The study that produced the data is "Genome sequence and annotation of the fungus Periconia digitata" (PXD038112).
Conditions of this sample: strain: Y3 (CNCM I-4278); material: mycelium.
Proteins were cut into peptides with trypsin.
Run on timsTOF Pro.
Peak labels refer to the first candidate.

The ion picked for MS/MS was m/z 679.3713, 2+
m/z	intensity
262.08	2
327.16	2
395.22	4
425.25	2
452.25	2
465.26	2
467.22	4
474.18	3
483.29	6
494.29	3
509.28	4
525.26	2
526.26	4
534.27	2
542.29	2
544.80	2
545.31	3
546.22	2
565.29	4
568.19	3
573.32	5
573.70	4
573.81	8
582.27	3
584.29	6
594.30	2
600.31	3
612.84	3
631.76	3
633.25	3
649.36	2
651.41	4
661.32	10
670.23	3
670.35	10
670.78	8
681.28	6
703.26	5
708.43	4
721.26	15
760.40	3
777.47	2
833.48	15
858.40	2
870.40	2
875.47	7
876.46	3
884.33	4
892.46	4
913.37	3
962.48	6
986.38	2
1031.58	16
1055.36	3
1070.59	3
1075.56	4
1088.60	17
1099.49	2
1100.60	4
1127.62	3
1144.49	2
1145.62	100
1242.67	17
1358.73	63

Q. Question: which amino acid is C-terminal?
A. That is proline (P).

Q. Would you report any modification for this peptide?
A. No, none.

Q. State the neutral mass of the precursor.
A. 1356.728 Da, from (m/z − 1.00728) × 2.

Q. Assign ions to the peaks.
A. 327.16 -> y4; 525.26 -> y6; 875.47 -> y10; 962.48 -> y11; 1075.56 -> y12; 483.29 -> b5; 833.48 -> b9; 1031.58 -> b11; 1088.60 -> b12; 544.80 -> b12++; 1145.62 -> b13; 573.32 -> b13++; 1242.67 -> b14; 661.32 -> y8-H2O; 760.40 -> y9-H2O; 1070.59 -> b12-H2O; 1127.62 -> b13-H2O; 612.84 -> b14-H2O++; 467.22 -> internal PGPTGG; 494.29 -> internal PLSPV

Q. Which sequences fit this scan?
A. KGPLSPVPGPTGGPP
Est. probability: 0.99